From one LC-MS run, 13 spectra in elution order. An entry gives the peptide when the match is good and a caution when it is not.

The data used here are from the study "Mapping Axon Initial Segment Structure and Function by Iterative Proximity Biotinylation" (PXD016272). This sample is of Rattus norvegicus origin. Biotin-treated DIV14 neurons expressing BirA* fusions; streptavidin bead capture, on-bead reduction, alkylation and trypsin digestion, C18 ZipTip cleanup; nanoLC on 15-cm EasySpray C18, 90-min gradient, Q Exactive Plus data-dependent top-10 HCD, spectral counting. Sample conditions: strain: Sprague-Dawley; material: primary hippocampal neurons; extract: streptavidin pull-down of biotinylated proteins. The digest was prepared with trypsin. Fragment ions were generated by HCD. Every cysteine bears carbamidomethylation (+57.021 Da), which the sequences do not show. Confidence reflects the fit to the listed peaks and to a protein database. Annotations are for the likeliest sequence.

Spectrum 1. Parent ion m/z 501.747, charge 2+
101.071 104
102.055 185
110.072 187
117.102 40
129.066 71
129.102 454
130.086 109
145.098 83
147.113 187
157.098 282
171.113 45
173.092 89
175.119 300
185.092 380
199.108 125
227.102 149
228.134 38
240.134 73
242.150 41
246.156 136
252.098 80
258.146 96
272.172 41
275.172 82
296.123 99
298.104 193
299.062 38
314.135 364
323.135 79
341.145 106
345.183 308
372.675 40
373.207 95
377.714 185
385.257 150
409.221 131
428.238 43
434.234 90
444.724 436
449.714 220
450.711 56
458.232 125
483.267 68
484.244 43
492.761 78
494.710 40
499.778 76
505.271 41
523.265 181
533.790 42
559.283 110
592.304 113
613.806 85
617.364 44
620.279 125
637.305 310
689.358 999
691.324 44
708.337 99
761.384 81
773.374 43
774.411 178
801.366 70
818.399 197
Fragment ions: immonium E = 102.06, a2 = 157.10, y1 = 175.12, b2 = 185.09, b3-H2O = 296.12, b3 = 314.14, y7^2 = 345.18, y4 = 434.23, y9-NH3^2 = 449.71, y9^2 = 458.23, y5 = 505.27, y6 = 592.30, y7 = 689.36, y8 = 818.40
Leading candidate: SPEPSAATSR [99%]
From protein: Striated muscle-specific serine/threonine-protein kinase (Speg, Q63638)
Protein positions: 2196-2205
Measured neutral mass: 1001.479 Da

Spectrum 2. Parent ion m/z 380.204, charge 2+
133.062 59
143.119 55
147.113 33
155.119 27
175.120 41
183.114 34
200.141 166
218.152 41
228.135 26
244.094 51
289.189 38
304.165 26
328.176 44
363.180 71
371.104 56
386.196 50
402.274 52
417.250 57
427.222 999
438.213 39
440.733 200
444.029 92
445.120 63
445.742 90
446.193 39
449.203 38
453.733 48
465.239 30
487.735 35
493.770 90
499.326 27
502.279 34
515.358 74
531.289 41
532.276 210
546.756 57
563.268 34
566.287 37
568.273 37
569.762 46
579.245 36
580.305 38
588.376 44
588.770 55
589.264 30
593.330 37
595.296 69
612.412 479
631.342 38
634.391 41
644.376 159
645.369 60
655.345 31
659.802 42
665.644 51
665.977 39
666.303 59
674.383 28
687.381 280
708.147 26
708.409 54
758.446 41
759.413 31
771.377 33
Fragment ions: y1 = 175.12, a3 = 200.14, b3 = 228.14, y2 = 304.17, y3 = 417.25, y4 = 532.28, y5 = 645.37
Leading candidate: GGIDIER [45%]; alternatively GGIDLER [45%]
Measured neutral mass: 758.393 Da

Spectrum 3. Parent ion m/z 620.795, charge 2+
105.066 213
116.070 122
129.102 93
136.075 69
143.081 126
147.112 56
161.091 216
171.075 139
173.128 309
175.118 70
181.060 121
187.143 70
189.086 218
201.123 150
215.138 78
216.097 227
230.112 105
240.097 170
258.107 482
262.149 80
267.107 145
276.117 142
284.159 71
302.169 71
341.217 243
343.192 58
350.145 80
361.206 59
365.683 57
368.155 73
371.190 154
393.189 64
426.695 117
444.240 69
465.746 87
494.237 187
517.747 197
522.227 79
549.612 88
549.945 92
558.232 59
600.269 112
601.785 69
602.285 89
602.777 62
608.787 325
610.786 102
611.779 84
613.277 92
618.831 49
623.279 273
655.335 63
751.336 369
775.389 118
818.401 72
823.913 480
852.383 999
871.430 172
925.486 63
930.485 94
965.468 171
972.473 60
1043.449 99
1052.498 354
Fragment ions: a2 = 187.14, b2 = 215.14, y2-H2O = 258.11, y2 = 276.12, b3 = 343.19, y3-H2O = 371.19, b7^2 = 426.70, parent-H2O^2 = 611.78, b7 = 852.38, b8 = 965.47
Leading candidate: TLQNEHELEQ [85%]
Measured neutral mass: 1239.575 Da

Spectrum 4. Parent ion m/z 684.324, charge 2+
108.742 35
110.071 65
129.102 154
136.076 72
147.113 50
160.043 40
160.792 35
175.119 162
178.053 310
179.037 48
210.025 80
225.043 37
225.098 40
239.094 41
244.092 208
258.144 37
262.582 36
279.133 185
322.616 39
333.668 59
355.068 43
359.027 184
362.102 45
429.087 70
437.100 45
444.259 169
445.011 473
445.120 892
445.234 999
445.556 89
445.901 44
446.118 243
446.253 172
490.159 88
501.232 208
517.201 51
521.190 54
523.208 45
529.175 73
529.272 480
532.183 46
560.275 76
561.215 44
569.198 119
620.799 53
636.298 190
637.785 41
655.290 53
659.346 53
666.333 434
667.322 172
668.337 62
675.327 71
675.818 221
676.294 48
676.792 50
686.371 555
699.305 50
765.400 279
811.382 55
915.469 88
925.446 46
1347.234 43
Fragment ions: immonium H = 110.07, y1 = 175.12, b3 = 244.09, DMD internal = 362.10, b5 = 490.16, y4 = 529.27, y5 = 666.33, y6 = 765.40
Leading candidate: GADMDIVHPQER [99%]
From protein: Adhesion G protein-coupled receptor B3 (Adgrb3, D4A831)
Protein positions: 1291-1302
Measured neutral mass: 1366.633 Da

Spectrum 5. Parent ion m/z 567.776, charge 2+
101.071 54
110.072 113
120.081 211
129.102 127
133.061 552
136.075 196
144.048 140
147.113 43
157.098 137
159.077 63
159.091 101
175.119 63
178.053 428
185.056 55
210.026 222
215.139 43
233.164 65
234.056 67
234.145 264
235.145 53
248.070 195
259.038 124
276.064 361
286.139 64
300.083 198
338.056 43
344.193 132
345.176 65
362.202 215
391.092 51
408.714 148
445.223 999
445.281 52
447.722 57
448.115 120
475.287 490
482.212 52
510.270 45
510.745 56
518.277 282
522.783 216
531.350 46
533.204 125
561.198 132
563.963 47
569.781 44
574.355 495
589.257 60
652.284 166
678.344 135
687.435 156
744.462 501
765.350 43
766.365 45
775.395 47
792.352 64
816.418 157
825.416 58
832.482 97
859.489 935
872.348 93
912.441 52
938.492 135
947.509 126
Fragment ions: immonium Q = 101.07, y1-H2O = 129.10, y1 = 147.11, y2 = 234.15, a2 = 248.07, b2 = 276.06, DGL internal = 286.14, y3-H2O = 344.19, y3-NH3 = 345.18, y3 = 362.20, b3 = 391.09, b4 = 448.12, y4 = 475.29, y9^2 = 510.27, a5 = 533.20, b5 = 561.20, y5 = 574.36, y6 = 687.44, y7 = 744.46, y8 = 859.49
Leading candidate: DCDGLVLQSK [99%]
From protein: Netrin receptor UNC5C (Unc5c, Q761X5)
Protein positions: 351-360
Measured neutral mass: 1133.537 Da

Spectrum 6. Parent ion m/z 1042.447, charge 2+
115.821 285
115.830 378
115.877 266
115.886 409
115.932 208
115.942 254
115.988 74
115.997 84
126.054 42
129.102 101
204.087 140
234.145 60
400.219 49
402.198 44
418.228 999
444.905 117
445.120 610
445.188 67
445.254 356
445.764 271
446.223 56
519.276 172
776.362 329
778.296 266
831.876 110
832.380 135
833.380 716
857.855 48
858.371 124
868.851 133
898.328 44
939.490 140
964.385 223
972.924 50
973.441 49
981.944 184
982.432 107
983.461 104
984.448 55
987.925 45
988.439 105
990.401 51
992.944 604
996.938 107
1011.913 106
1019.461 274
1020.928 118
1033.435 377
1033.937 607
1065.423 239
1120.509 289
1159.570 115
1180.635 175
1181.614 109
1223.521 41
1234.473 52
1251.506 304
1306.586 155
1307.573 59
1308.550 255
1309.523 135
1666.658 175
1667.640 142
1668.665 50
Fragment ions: y1-H2O = 129.10, y2 = 234.15, y4-H2O = 400.22, b4 = 402.20, y4 = 418.23, y5 = 519.28, y7 = 776.36, b7 = 778.30, y8 = 833.38, b8 = 964.39, y9 = 1019.46, parent-H2O^2 = 1033.44, parent-NH3^2 = 1033.94, b9 = 1065.42, y10 = 1120.51, a10 = 1223.52, b10-NH3 = 1234.47, b10 = 1251.51, y11 = 1306.59, b14 = 1666.66
Leading candidate: KGSECSEWTWGPCTPSSK [99%]
From protein: Midkine (Mdk, Q9R1S9)
Protein positions: 30-47
Measured neutral mass: 2082.879 Da

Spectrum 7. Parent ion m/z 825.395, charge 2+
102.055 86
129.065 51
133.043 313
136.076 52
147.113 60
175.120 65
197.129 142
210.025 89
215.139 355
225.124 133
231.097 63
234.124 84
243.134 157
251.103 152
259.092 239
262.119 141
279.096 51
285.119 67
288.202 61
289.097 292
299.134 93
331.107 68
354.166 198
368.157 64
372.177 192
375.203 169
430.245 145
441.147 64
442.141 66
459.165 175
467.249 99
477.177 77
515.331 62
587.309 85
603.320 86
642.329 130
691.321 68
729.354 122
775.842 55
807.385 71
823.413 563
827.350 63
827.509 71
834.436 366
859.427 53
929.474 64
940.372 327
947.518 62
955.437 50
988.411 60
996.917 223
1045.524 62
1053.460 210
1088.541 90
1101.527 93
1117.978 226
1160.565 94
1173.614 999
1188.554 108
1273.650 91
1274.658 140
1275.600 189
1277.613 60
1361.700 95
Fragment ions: immonium E = 102.06, b2 = 129.07, immonium C(cam) = 133.04, y1 = 147.11, b3 = 289.10, b5-H2O = 459.17, b5 = 477.18, y10^2 = 587.31, y7 = 834.44, y8 = 947.52, y10 = 1173.61, y11 = 1274.66, y12 = 1361.70
Leading candidate: GACSTPELPQFESVK [99%]
From protein: Band 4.1-like protein 1 (Epb41l1, Q9WTP0)
Protein positions: 681-695
Measured neutral mass: 1648.775 Da
Probably co-isolated: EELSSGDSLSPDPWK [z=2] - b2 = 259.09, b3 = 372.18, y3 = 430.25, y5 = 642.33, y6 = 729.35, y8 = 929.47, y10 = 1101.53, y11 = 1188.55

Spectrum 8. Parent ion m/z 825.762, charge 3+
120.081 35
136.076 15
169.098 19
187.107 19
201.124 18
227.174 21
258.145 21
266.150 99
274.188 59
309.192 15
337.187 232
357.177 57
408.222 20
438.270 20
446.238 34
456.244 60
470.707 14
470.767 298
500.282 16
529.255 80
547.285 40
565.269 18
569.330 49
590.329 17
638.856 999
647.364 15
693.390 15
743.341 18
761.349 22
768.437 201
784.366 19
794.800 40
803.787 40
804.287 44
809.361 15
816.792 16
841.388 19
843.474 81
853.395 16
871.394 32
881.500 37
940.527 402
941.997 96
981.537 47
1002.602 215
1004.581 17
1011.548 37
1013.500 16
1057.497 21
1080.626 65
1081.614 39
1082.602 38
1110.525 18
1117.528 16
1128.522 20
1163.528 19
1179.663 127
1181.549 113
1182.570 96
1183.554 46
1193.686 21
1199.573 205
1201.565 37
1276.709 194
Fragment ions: immonium F = 120.08, b2-H2O = 169.10, b2 = 187.11, b3 = 258.15, APP internal = 266.15, y2 = 274.19, AAPP internal = 337.19, y8^2 = 470.77, y4 = 500.28, y11^2 = 590.33, y12^2 = 638.86, b8-H2O = 743.34, b8 = 761.35, y7 = 843.47, y8 = 940.53, b11 = 1057.50, y10 = 1082.60, b12-H2O = 1110.53, y11 = 1179.66, b13 = 1199.57, y12 = 1276.71
Leading candidate: SVATGPM(ox)TPQAAAPPAAPPVFPEVR [99%]
From protein: G protein-regulated inducer of neurite outgrowth 1 (Gprin1, A0A8I6AJM0)
Protein positions: 772-796
Measured neutral mass: 2474.264 Da
Probably co-isolated: DIQVIVNVPPTVQAR [z=2] - b3 = 357.18, b4 = 456.24, b5 = 569.33, y7 = 768.44

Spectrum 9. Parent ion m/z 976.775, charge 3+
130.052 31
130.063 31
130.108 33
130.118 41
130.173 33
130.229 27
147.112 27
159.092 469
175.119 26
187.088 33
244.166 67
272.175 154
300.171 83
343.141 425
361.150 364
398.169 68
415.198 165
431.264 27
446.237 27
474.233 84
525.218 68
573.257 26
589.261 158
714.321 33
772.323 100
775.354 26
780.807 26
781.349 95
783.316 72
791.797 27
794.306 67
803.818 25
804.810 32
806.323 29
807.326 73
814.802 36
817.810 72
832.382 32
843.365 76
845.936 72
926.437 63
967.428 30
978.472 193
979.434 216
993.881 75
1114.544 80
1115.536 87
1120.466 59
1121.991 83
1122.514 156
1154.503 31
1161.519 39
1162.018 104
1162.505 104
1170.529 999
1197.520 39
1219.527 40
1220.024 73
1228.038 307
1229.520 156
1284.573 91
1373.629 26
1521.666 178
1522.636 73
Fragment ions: y1 = 147.11, immonium W = 159.09, WI-CO internal = 272.18, WI internal = 300.17, b3-H2O = 343.14, b3 = 361.15, WID internal = 415.20, a4 = 446.24, b4 = 474.23, y4 = 525.22, b5 = 589.26, y8 = 967.43, y19^2 = 1121.99, y20-H2O^2 = 1161.52, y20-NH3^2 = 1162.02, y20^2 = 1170.53, y21-NH3^2 = 1219.53, y21-NH3^2 M+1 = 1220.02, y21^2 = 1228.04, y22^2 = 1284.57
Leading candidate: SSWIDPPEEEHSPQLTQAELESCMK [90%]
Measured neutral mass: 2927.303 Da

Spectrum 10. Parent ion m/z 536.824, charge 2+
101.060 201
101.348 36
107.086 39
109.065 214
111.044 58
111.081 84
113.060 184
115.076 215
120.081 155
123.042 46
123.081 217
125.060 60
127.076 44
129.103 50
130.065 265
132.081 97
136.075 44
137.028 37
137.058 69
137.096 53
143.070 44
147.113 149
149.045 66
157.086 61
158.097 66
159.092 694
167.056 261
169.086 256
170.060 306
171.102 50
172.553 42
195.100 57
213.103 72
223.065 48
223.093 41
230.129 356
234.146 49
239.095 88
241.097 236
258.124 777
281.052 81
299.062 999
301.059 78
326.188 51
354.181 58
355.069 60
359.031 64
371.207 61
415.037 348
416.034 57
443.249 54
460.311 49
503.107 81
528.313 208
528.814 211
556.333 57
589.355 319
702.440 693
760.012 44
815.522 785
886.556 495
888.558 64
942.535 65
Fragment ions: y1-H2O = 129.10, y1 = 147.11, immonium W = 159.09, a2 = 230.13, b2 = 258.12, b3 = 371.21, IISE internal = 443.25, parent-NH3^2 = 528.31, parent-NH3^2 M+1 = 528.81, y5 = 589.36, y6 = 702.44, y7 = 815.52, y8 = 886.56
Leading candidate: WAIISELLK [99%]
Measured neutral mass: 1071.633 Da

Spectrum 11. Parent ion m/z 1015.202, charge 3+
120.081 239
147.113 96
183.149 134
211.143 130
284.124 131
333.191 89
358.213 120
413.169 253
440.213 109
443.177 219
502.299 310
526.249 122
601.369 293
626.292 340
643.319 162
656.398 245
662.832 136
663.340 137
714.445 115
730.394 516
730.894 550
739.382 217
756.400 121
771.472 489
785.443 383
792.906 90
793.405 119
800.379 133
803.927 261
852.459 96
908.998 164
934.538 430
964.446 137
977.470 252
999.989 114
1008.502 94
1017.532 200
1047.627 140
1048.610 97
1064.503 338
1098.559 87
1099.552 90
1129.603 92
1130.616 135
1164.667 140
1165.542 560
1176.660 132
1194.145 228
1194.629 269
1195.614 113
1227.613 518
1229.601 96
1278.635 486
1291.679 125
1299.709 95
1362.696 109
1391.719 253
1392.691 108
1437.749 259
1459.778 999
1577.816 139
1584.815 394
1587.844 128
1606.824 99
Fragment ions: immonium F = 120.08, y1 = 147.11, PL-CO internal = 183.15, PL internal = 211.14, PAD internal = 284.12, PLF internal = 358.21, PADE internal = 413.17, EPSE internal = 443.18, y5 = 502.30, PADEL internal = 526.25, y6 = 601.37, b6 = 656.40, b12^2 = 662.83, y7 = 714.45, y14^2 = 730.39, y14^2 M+1 = 730.89, y8 = 771.47, b7 = 785.44, b14^2 = 792.91, b14^2 M+1 = 793.41, y15^2 = 803.93, y17^2 = 909.00, y9 = 934.54, y10 = 1047.63, b10 = 1098.56, y11 = 1176.66, b11 = 1227.61, y12 = 1291.68, b26^2 = 1392.69, b13 = 1437.75, y14 = 1459.78, b14 = 1584.82, y15 = 1606.82
Leading candidate: KLDVTVEPSEEPLFPADELYGIVGANLK [99%]
Measured neutral mass: 3042.584 Da

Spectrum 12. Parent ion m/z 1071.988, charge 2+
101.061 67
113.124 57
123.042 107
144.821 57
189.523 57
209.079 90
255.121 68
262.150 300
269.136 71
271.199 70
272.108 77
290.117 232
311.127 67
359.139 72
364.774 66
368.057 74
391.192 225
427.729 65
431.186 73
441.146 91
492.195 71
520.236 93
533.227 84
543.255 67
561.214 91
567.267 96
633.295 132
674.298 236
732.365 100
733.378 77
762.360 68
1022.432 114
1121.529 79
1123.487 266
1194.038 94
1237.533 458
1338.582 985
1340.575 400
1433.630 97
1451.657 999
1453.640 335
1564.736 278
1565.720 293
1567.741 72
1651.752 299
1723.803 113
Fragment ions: y2 = 262.15, b3-H2O = 272.11, b3 = 290.12, y3 = 391.19, b5 = 492.20, y4 = 520.24, b6-H2O = 561.21, b7-H2O = 674.30, y6 = 762.36, y8 = 1022.43, b11 = 1121.53, y9 = 1123.49, y10 = 1237.53, y11 = 1338.58, y12-H2O = 1433.63, y12 = 1451.66, y13 = 1564.74
Leading candidate: AMSMASILTNTMEELEESR [99%]
Measured neutral mass: 2141.961 Da

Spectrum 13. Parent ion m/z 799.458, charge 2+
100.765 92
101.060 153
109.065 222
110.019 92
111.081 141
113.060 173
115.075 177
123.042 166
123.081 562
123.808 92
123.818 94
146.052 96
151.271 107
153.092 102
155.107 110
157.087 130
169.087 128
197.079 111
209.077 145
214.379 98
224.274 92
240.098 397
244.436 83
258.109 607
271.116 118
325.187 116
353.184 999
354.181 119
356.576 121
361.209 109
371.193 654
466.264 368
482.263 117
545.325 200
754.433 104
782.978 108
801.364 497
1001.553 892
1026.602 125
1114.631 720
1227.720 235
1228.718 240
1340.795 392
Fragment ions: b2-H2O = 240.10, b2 = 258.11, b3-H2O = 353.18, y3 = 361.21, b3 = 371.19, b4-H2O = 466.26, y5 = 545.33, y9 = 1001.55, y10 = 1114.63, y11 = 1227.72, y11 M+1 = 1228.72, y12 = 1340.80
Leading candidate: EQLLLDELVALVDK [90%]
From protein: EH domain binding protein 1 (Ehbp1, F1LVX2)
Protein positions: 1171-1184
Measured neutral mass: 1596.901 Da